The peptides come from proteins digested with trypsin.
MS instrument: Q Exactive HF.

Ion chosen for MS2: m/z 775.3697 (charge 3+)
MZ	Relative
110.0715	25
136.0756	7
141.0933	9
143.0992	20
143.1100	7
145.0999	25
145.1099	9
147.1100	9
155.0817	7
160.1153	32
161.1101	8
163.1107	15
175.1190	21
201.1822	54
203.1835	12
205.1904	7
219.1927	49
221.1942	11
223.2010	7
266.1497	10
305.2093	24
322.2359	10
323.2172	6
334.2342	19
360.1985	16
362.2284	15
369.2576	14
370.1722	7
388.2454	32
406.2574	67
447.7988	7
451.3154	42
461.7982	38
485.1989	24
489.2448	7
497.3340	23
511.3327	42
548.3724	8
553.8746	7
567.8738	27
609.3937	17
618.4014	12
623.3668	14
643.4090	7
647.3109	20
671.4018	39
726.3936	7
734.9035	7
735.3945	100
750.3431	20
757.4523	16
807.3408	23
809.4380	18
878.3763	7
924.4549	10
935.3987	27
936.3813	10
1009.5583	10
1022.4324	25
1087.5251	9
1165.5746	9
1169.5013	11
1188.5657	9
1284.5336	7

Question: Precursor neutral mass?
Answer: 2323.087 Da, found by subtracting 1.00728 from the m/z and multiplying the difference by 3.

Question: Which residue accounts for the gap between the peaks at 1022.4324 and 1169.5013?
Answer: They sit 147.0689 apart, and that matches phenylalanine (F) (residue mass 147.0684).

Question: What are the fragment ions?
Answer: y1 175.1190, internal-PPA 266.1497, y3 360.1985, internal-PGSQ 370.1722, b1 406.2574, internal-PGSQD 485.1989, y4 489.2448, a4 643.4090, y6 647.3109, b4 671.4018, y7 807.3408, y8 878.3763, y9 935.3987, y10 1022.4324, y11 1169.5013, y12 1284.5336

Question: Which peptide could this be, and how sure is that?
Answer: [iTRAQ8plex]-TPPAPGSQDFSGAC[Carbamidomethyl]GTEGQR (0.99)

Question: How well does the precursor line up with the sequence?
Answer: The calculated m/z equals 775.3675; accordingly, the error equals +2.9 ppm.

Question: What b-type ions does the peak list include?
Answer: b1 and b4.

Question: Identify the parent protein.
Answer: Uncharacterized protein (C7M84_025574, A0A423TXW1), residues 732 to 751.

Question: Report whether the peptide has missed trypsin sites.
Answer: There are none.